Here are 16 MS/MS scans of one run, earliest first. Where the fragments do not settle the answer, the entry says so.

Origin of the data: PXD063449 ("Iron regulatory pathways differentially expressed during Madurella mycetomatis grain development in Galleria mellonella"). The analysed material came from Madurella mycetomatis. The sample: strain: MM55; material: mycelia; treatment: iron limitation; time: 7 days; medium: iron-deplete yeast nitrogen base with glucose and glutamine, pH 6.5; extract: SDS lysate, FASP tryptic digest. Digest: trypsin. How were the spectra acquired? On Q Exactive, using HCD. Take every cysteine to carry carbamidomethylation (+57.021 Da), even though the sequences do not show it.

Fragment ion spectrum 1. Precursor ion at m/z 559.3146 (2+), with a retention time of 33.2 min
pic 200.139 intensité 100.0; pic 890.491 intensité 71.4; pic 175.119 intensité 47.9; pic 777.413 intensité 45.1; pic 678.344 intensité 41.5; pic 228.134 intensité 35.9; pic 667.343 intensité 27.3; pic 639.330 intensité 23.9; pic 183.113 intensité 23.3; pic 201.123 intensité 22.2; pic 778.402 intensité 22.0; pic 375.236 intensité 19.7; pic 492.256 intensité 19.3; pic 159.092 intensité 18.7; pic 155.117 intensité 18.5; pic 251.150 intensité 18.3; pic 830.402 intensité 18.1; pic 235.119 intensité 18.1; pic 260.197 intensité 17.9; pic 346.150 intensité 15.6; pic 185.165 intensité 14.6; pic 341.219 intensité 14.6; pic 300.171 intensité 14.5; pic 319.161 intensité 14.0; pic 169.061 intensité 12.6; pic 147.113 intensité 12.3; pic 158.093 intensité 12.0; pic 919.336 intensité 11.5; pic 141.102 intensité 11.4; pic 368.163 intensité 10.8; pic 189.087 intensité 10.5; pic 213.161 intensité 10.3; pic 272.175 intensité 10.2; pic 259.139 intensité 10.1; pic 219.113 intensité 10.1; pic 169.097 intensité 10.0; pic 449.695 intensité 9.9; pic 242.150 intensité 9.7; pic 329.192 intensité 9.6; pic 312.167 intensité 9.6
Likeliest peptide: NILVSTDVTR, firm
Elemental formula: C47H84N14O17; Protein match: Rab GDP dissociation inhibitor (MMYC01_210451, A0A175VNN4); Species: Madurella mycetomatis; Order not shown by the fragments: N1-I2, S5-D7, V8-T9
Fragment assignments: y1+ = 175.119, y3+ = 375.236, y6+ = 678.344, y7+ = 777.413, y8+ = 890.491, b2+ = 228.134, b3+ = 341.219, y1-NH3+ = 158.093, y2-NH3+ = 259.139, a2+ = 200.139, internal-VT-H2O = 183.113, internal-LV-CO = 185.165, internal-ST = 189.087, internal-VT = 201.123, internal-LV = 213.161

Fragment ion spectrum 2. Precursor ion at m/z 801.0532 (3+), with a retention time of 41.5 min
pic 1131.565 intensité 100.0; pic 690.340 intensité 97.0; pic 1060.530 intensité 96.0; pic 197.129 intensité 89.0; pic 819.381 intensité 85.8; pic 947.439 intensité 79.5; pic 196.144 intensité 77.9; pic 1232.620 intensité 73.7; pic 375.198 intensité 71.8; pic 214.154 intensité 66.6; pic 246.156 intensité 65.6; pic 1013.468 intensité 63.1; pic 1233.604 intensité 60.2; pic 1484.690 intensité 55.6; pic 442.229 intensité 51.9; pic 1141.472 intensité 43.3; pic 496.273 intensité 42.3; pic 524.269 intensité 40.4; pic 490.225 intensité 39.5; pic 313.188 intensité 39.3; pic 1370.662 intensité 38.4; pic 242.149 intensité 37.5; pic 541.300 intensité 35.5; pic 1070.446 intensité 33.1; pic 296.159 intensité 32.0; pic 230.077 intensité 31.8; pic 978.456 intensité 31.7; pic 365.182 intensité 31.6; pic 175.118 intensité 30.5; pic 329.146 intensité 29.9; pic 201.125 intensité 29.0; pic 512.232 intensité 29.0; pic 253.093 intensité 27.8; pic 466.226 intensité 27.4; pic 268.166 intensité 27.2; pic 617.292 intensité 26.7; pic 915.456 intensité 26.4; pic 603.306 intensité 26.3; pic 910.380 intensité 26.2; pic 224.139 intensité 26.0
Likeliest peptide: QLACTQTIDHTALQESIDEAR picked at isotope +1, firm
Elemental formula: C98H162N30O38S; Protein match: cysteine--tRNA ligase (MMYC01_204972, A0A175VYJ3); Species: Madurella mycetomatis; Order not shown by the fragments: Q1-L2, C4-I8, D9-H10
Fragment assignments: y1+ = 175.118, y2+ = 246.156, y3+ = 375.198, y4+ = 490.225, y5+ = 603.306, y6+ = 690.340, y7+ = 819.381, y8+ = 947.439, y9+ = 1060.530, y10+ = 1131.565, y11+ = 1232.620, y13+ = 1484.690, b2+ = 242.149, b3+ = 313.188, b18++ = 1013.468, b2-H2O+ = 224.139, b3-NH3+ = 296.159, a2+ = 214.154, internal-SI = 201.125, internal-DH = 253.093, internal-ALQE = 442.229

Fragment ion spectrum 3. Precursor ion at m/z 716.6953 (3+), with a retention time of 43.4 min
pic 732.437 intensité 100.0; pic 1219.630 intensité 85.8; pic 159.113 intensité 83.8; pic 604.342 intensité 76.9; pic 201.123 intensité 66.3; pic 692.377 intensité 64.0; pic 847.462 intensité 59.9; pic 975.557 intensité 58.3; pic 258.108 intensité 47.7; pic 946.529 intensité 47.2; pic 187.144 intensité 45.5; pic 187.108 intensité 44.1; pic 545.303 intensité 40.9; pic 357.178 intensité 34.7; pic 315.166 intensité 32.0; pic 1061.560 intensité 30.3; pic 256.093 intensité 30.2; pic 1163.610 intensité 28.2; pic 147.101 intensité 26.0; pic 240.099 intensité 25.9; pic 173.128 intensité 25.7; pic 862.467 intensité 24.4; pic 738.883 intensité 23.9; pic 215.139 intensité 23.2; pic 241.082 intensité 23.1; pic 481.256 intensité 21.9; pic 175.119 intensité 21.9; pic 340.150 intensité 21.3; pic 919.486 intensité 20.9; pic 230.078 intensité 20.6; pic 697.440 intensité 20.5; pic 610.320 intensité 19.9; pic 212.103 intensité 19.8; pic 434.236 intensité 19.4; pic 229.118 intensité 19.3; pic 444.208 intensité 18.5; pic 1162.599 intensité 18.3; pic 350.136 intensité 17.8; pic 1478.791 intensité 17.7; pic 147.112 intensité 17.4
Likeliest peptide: SVQEVEGSLGTDVDKGLTSAR, firm
Elemental formula: C88H150N26O36; Protein match: P-type Na(+) transporter (MMYC01_202204, A0A175WDK3); Species: Madurella mycetomatis; Order not shown by the fragments: S1-V2, V5-E6, G7-L9, G16-L17, T18-A20
Fragment assignments: y1+ = 175.119, y4+ = 434.236, y6+ = 604.342, y7+ = 732.437, y8+ = 847.462, y9+ = 946.529, y10+ = 1061.560, y11+ = 1162.599, y12+ = 1219.630, y12++ = 610.320, y15++ = 738.883, b2+ = 187.108, b3+ = 315.166, b4+ = 444.208, a2+ = 159.113, internal-SL-CO = 173.128, internal-LT-CO = 187.144, internal-SL = 201.123, internal-LT = 215.139, internal-EV = 229.118, internal-QE-H2O = 240.099, internal-QE = 258.108, internal-VQE = 357.178

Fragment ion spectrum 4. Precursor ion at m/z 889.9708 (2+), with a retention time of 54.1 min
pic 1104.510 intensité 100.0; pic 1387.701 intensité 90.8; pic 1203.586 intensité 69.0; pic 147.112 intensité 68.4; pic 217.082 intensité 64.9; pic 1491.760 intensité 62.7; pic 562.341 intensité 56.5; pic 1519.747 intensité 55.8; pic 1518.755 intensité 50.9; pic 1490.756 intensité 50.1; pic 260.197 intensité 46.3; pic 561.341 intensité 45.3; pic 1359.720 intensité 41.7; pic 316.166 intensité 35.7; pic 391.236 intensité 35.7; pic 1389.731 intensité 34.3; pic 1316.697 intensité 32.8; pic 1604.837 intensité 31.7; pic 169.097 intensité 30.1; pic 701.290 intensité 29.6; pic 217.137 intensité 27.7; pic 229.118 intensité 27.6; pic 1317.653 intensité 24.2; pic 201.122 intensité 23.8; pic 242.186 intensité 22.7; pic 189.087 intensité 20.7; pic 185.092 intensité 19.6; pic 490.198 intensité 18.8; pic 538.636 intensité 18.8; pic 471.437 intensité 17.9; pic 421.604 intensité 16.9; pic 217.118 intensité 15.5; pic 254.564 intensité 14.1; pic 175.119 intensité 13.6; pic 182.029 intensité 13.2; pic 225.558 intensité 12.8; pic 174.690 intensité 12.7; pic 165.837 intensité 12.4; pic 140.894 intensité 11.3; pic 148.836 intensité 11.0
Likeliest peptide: SEATTISREEVLAMLK picked at isotope +1, good
Elemental formula: C75H132N20O27S; Protein match: Arsenical-resistance protein 2 (MMYC01_205954, A0A175W217); Species: Madurella mycetomatis; Order not shown by the fragments: S1-E2, A3-E10, L12-A13
Fragment assignments: y1+ = 147.112, y2+ = 260.197, y3+ = 391.236, b2+ = 217.082, b10+ = 1104.510, b11+ = 1203.586, b13+ = 1387.701, b14+ = 1518.755, y2-H2O+ = 242.186, a2+ = 189.087, a14+ = 1490.756, internal-LAM = 316.166, a14+ isotope = 1491.760, b14+ isotope = 1519.747

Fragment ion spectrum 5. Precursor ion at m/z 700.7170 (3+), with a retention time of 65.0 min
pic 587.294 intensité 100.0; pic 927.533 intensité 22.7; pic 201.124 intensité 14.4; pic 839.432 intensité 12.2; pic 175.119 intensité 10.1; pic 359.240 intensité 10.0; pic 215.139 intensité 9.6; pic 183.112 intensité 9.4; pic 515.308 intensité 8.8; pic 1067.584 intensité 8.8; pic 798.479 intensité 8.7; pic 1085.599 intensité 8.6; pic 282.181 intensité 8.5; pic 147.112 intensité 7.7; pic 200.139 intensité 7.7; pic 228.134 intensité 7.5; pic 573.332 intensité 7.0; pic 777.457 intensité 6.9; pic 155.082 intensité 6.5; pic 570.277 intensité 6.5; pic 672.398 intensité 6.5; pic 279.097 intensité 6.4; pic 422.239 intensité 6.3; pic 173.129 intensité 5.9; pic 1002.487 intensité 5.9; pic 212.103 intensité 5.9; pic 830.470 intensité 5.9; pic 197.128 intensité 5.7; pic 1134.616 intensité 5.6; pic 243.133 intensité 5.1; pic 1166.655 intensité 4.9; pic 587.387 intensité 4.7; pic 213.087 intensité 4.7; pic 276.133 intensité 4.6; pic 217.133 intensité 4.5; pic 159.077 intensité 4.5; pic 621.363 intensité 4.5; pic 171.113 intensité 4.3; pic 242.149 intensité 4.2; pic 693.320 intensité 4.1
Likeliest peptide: ETSVQASIVVGTPGTVVDLAR picked at isotope +1, good
Elemental formula: C90H155N25O32; Protein match: RNA helicase (MMYC01_209672, A0A175VR00); Species: Madurella mycetomatis; Order not shown by the fragments: E1-V10, G11-T12, G14-T15, V17-D18, L19-A20
Fragment assignments: y1+ = 175.119, y3+ = 359.240, y5+ = 573.332, y6+ = 672.398, y8+ = 830.470, y9+ = 927.533, y11+ = 1085.599, y11-H2O+ = 1067.584, y12-H2O+ = 1166.655, b2-H2O+ = 213.087

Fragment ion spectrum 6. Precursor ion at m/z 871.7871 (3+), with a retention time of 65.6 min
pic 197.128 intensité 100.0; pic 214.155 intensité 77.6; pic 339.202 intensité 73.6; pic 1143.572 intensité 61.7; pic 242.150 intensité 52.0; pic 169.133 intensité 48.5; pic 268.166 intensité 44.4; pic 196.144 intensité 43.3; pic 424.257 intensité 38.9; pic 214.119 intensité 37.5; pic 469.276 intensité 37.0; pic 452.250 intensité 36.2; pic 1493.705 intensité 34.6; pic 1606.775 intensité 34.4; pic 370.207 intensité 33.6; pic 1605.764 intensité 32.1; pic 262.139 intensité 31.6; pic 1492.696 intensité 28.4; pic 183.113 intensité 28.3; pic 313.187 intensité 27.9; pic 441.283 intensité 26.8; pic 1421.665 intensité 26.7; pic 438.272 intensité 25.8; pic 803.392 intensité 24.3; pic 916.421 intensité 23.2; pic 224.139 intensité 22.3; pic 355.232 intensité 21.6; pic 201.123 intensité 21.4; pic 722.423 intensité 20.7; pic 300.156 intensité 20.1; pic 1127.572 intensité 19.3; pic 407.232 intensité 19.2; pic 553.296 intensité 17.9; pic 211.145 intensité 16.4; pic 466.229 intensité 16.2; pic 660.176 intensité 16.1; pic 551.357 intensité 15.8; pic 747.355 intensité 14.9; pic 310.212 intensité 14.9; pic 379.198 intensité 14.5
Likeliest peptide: QLISEPVAAVLAYDARPEAEVEDK, good
Elemental formula: C115H185N29O40; Protein match: Ribosome-associated complex subunit SSZ1 (MMYC01_204922, A0A175W4I8); Species: Madurella mycetomatis; Order not shown by the fragments: Q1-L2, S4-V10, Y13-D14, A15-R16, P17-E22, D23-K24
Fragment assignments: y2+ = 262.139, y8+ = 916.421, y10+ = 1143.572, y12+ = 1421.665, y13+ = 1492.696, y14+ = 1605.764, y14++ = 803.392, b2+ = 242.150, b3+ = 355.232, b2-H2O+ = 224.139, b4-H2O+ = 424.257, b5-H2O+ = 553.296, a2+ = 214.155, internal-PVA = 268.166, internal-AEV = 300.156, internal-PVAA = 339.202, internal-PVAAV = 438.272, internal-PVAAVL = 551.357, y13+ isotope = 1493.705, y14+ isotope = 1606.775

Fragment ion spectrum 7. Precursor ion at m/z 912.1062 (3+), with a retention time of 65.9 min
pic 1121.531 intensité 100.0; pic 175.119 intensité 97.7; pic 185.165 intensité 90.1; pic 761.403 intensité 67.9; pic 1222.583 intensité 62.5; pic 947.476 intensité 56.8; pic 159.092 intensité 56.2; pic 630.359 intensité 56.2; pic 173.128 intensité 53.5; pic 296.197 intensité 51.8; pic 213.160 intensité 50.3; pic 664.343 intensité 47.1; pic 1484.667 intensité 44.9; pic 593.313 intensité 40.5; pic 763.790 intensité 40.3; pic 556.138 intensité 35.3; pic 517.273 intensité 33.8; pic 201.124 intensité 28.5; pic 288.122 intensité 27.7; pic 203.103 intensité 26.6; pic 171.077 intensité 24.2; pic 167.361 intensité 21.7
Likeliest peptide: LVTVGSGHSPSDLTCTSSWMLNLDR picked at isotope +1, good
Elemental formula: C115H185N33O40S2; Protein match: D-arabinono-1,4-lactone oxidase (MMYC01_203976, A0A175W6R2); Species: Madurella mycetomatis; Order not shown by the fragments: L1-V2, T3-C15, N22-D24
Fragment assignments: y1+ = 175.119, y4+ = 517.273, y5+ = 630.359, y6+ = 761.403, y7+ = 947.476, y9+ = 1121.531, y10+ = 1222.583, b2+ = 213.160, b3-H2O+ = 296.197, a2+ = 185.165, internal-VT-CO = 173.128, internal-VT = 201.124, immonium W = 159.092

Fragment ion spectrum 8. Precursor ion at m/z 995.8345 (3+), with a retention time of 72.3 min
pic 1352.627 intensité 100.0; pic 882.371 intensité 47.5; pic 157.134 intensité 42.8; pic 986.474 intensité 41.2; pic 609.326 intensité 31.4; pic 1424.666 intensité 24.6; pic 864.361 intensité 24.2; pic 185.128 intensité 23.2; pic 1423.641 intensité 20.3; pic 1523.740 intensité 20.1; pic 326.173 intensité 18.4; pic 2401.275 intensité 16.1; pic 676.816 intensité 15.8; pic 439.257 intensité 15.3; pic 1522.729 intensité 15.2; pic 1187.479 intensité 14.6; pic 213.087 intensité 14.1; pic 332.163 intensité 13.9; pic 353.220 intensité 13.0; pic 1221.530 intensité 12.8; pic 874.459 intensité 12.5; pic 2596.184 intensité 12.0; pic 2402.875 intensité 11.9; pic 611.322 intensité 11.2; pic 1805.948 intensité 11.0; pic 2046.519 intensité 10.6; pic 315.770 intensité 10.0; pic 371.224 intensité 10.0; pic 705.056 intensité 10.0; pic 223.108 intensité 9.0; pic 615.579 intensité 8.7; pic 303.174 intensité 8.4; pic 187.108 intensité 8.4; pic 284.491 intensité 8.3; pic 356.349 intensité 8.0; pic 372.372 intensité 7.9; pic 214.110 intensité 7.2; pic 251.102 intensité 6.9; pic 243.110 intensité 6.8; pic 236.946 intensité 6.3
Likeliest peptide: AIVSYFGPSTPDLLVAPGPDMPERGPDGK picked at isotope +2, tentative
Fragment assignments: y9+ = 986.474, y13+ = 1352.627, y13++ = 676.816, y15+ = 1522.729, b2+ = 185.128, b4+ = 371.224, y2-NH3+ = 187.108, y6-H2O+ = 611.322, b4-H2O+ = 353.220, a2+ = 157.134, internal-PD = 213.087, internal-SY-CO = 223.108, internal-SY = 251.102, internal-PDL = 326.173, internal-PDLL = 439.257, y15+ isotope = 1523.740

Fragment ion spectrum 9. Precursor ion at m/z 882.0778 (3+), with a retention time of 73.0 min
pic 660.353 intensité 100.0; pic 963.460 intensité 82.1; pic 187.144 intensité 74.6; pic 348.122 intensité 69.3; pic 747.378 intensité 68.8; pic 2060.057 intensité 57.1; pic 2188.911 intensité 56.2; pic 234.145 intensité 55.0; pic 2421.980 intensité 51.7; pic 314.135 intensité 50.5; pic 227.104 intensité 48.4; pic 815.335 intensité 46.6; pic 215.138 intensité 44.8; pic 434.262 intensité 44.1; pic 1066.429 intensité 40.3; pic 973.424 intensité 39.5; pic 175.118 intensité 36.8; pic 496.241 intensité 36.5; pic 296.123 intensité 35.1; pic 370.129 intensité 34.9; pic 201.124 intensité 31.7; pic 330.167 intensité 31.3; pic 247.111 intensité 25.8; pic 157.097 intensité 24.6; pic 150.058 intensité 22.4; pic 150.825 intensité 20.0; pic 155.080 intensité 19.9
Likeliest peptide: TMDVEVDYLNGICGLSESPESISK picked at isotope +1, good
Elemental formula: C111H179N27O43S2; Protein match: phenylalanine--tRNA ligase (MMYC01_205597, A0A175VYR4); Species: Madurella mycetomatis; Order not shown by the fragments: T1-D3, V4-L15, S16-E17, P19-E20, S21-I22, S23-K24
Fragment assignments: y2+ = 234.145, y4+ = 434.262, y6+ = 660.353, y7+ = 747.378, y9+ = 963.460, b3+ = 348.122, internal-ESP-H2O = 296.123, internal-ESP = 314.135, internal-LSE = 330.167

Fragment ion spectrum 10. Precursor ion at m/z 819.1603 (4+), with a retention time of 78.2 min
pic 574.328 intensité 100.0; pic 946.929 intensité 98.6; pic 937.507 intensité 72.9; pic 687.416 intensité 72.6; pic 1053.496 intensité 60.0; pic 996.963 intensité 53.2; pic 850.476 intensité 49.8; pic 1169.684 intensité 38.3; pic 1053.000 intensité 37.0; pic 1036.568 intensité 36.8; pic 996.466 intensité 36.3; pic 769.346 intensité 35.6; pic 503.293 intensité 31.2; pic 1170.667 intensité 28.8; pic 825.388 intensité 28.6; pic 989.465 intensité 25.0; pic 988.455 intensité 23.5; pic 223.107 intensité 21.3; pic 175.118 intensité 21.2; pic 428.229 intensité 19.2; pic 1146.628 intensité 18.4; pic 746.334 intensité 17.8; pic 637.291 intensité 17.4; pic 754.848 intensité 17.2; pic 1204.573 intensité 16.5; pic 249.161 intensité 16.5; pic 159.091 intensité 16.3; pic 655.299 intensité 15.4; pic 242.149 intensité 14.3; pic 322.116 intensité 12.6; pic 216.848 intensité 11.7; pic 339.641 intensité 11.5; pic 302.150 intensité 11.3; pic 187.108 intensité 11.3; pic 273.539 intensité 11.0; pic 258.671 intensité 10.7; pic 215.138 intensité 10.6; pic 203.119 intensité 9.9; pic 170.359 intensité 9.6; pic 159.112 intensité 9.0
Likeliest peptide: VSNTQIEHDFNNHIQDVLMVSYLANTIR picked at isotope +2, good
Elemental formula: C142H223N41O46S; Protein match: Eukaryotic translation initiation factor 3 subunit F (MMYC01_203231, A0A175W6Z7); Species: Madurella mycetomatis; Order not shown by the fragments: V1-S2, N3-I14, Q15-D16, N25-I27
Fragment assignments: y1+ = 175.118, y4+ = 503.293, y5+ = 574.328, y6+ = 687.416, y7+ = 850.476, y8+ = 937.507, y9+ = 1036.568, b2+ = 187.108, b14++ = 825.388, b16++ = 946.929, b17++ = 996.466, b18++ = 1053.000, a2+ = 159.112, internal-TI = 215.138, internal-QI = 242.149, b17++ isotope = 996.963, b18++ isotope = 1053.496

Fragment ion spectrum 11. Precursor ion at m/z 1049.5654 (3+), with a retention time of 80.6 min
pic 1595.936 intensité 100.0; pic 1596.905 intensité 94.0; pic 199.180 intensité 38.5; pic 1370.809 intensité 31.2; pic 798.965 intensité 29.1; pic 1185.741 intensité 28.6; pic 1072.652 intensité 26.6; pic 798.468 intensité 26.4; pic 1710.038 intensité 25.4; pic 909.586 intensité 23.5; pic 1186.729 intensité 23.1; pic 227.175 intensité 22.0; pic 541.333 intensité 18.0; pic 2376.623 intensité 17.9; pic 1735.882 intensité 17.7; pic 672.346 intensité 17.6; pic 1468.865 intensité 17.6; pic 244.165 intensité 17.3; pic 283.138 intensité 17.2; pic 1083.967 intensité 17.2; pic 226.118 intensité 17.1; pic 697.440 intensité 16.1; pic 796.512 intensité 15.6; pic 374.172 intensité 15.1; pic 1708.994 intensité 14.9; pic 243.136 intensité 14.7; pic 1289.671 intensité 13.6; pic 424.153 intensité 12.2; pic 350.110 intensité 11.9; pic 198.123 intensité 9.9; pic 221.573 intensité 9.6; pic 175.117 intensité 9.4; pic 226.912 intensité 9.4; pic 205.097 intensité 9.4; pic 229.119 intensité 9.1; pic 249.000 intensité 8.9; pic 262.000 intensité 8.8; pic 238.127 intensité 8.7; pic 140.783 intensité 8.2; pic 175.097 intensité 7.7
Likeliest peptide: LLFGSSNQESMIELPQGQLYLVRPLSPK picked at isotope +2, good
Elemental formula: C142H230N36O42S; Protein match: Vacuolar import and degradation protein 27 (MMYC01_207714, A0A175VVL8); Species: Madurella mycetomatis; Order not shown by the fragments: F3-E13, P15-Q16, G17-Q18, P24-S26, P27-K28
Fragment assignments: y2+ = 244.165, y5+ = 541.333, y6+ = 697.440, y7+ = 796.512, y8+ = 909.586, y9+ = 1072.652, y10+ = 1185.741, y12+ = 1370.809, y14+ = 1595.936, y14++ = 798.468, y15+ = 1708.994, b2+ = 227.175, a2+ = 199.180, internal-PQ-CO = 198.123, internal-FG = 205.097, internal-PQ = 226.118, internal-IE = 243.136, internal-PQG = 283.138, internal-MIE = 374.172, y14++ isotope = 798.965

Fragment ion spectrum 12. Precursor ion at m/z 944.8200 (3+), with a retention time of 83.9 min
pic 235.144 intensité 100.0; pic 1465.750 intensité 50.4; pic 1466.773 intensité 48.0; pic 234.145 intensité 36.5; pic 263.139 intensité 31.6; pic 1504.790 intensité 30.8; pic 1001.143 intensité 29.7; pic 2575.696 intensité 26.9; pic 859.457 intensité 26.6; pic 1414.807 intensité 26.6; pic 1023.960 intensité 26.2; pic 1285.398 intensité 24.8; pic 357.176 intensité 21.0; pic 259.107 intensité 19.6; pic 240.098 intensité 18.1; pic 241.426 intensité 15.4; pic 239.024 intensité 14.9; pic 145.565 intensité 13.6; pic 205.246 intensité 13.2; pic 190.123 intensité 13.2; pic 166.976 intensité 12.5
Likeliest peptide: YVEQFSN(+0.98)GITIISSYLRPATNLESK picked at isotope +1, tentative
Fragment assignments: y2+ = 234.145, y8+ = 859.457, y13+ = 1465.750, b2+ = 263.139, a2+ = 235.144, internal-VEQ = 357.176

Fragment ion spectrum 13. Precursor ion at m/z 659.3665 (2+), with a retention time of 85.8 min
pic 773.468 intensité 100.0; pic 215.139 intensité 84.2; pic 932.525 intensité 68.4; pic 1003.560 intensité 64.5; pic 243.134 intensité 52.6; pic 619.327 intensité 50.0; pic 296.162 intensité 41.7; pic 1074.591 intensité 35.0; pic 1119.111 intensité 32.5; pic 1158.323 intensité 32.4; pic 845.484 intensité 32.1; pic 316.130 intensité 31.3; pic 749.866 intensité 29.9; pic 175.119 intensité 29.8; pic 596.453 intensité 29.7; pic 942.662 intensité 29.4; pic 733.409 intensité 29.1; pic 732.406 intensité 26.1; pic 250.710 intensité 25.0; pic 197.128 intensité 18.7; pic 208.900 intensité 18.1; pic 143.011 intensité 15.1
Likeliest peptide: ELAASLLEMIAR picked at isotope +1, firm
Elemental formula: C57H101N15O18S; Protein match: TBP-associated factor 6 (MMYC01_207802, A0A175VWR7); Species: Madurella mycetomatis; Order not shown by the fragments: E1-L2, E8-A11
Fragment assignments: y1+ = 175.119, y5+ = 619.327, y6+ = 732.406, y7+ = 845.484, y8+ = 932.525, y9+ = 1003.560, y10+ = 1074.591, b2+ = 243.134, b3-H2O+ = 296.162, a2+ = 215.139, y6+ isotope = 733.409

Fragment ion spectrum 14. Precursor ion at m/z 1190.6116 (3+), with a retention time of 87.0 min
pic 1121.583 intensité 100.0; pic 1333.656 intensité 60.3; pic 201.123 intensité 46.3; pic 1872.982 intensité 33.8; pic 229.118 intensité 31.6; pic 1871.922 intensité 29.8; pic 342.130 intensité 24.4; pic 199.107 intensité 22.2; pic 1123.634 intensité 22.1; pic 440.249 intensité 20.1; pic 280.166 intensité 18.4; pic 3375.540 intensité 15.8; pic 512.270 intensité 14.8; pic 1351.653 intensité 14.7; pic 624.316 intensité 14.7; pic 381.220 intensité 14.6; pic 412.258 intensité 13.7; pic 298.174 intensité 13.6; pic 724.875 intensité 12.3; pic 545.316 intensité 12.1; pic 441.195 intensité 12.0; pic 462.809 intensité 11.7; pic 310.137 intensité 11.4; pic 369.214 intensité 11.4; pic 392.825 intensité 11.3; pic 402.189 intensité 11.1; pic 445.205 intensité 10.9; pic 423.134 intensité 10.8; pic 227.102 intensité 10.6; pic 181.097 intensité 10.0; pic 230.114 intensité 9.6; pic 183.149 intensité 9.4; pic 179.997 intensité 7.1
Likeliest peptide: DIVPTVTWGTSPEDVVPITGAVPDPETFATEAKK picked at isotope +2, tentative
Fragment assignments: y10+ = 1121.583, y12+ = 1333.656, b2+ = 229.118, a2+ = 201.123, internal-TGA = 230.114, internal-VPT-H2O = 280.166, internal-VPT = 298.174, internal-PED = 342.130, internal-PITG = 369.214, internal-PITGA = 440.249, internal-PEDV = 441.195

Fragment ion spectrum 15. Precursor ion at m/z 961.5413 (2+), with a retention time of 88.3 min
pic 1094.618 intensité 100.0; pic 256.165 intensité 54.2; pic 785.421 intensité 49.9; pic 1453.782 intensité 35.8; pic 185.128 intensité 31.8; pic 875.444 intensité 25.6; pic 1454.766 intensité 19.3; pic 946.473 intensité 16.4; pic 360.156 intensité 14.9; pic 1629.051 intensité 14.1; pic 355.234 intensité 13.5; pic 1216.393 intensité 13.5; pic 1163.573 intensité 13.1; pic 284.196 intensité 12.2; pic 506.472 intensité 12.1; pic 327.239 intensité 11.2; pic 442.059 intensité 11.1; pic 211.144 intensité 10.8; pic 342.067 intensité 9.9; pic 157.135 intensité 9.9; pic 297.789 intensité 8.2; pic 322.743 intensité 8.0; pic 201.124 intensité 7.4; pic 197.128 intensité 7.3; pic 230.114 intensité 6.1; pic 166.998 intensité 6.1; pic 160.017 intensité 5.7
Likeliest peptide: ALAVLPFDPVLPPTISDR picked at isotope +1, good
Elemental formula: C90H145N21O25; Order not shown by the fragments: A1-L2, P6-D8, P9-L11, P12-R18
Fragment assignments: y7+ = 785.421, y10+ = 1094.618, y13+ = 1453.782, b2+ = 185.128, b3+ = 256.165, b4+ = 355.234, y3-NH3+ = 360.156, a2+ = 157.135, a4+ = 327.239, internal-PV = 197.128, internal-IS = 201.124, internal-LP = 211.144, internal-LAV = 284.196

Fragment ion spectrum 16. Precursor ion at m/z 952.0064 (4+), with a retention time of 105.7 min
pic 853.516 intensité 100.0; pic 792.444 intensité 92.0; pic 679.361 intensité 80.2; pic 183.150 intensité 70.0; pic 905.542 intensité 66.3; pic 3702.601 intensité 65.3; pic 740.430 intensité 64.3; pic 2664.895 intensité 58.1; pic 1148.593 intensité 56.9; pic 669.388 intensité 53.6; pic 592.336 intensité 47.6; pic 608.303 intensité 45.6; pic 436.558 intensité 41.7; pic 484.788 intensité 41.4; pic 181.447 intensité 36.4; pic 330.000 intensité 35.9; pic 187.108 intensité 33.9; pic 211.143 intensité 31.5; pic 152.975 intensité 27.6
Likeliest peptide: ALKDALQIIDDISLPIDVNDDKAMYQLISSSIGTK picked at isotope +1, tentative
Fragment assignments: y6+ = 592.336, y7+ = 679.361, y8+ = 792.444, y9+ = 905.542, b7+ = 740.430, b8+ = 853.516, internal-LP-CO = 183.150, internal-LP = 211.143